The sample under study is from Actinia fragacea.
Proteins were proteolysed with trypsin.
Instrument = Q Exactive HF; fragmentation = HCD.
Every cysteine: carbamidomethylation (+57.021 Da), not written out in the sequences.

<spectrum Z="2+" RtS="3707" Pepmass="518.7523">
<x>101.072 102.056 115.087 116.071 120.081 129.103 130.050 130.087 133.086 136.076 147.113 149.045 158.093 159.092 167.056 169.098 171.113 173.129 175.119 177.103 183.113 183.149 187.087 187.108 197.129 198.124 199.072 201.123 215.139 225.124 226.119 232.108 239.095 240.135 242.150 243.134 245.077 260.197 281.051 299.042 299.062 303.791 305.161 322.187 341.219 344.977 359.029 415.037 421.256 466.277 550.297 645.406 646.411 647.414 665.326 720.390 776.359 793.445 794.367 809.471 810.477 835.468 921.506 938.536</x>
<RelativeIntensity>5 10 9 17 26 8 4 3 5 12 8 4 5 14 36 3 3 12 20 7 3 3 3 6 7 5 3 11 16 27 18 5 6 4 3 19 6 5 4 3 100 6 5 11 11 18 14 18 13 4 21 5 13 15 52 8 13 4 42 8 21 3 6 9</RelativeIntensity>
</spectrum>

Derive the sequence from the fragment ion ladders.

The uncharged mass of the precursor at m/z 518.7523 (2+) is 1035.490 Da.

y-ion ladder, read starting at the C-terminus, from H2O plus a proton (19.018):
y1 175.119: +156.101 = R
y2 322.187: +147.068 = F
y3 421.256: +99.069 = V
y4 550.297: +129.041 = E
y5 665.326: +115.029 = D
y6 794.367: +129.041 = E
Taking the last y ion from MH+ leaves 242.13 = a gap that could be E + L/I, or K + N

b ions in order from the N-terminus, measured from a proton (1.007):
b1 130.050: +129.043 = perhaps E
b2 243.134: +113.084 = L/I

Together the steps give [129.043 Da]LEDEVFR, with each open stretch written as its mass. L stands for leucine or isoleucine, which have the same mass.

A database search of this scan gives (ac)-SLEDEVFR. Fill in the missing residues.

Gap 129.043 -> (ac)-S (129.043)
Whole peptide: calculated 1035.487 Da, measured 1035.490.

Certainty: firm, 99%
Peaks accounted for:
102.056 a1
120.081 imm(F)
130.050 b1
158.093 y1-NH3
175.119 y1
215.139 a2
225.124 b2-H2O
243.134 b2
305.161 y2-NH3
322.187 y2
421.256 y3
550.297 y4
665.326 y5
776.359 y6-H2O
794.367 y6